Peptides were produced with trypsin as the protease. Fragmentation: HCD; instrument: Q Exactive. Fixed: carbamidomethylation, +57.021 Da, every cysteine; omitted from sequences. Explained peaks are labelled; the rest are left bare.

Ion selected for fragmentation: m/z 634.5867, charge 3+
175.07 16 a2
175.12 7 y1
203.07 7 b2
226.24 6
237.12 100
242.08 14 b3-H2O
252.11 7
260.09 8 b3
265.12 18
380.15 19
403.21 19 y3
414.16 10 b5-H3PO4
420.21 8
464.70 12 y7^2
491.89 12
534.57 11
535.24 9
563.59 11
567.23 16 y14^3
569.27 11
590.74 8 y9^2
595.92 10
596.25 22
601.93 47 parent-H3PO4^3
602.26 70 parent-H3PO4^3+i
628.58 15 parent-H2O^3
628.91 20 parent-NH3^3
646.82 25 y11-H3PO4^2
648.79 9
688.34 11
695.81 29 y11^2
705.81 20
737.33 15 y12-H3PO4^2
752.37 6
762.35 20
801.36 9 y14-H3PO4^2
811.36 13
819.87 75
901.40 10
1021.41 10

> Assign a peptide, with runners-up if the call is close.
DSGAT[Phospho]PIHDGMRT[Phospho]PMR
Certainty: 99%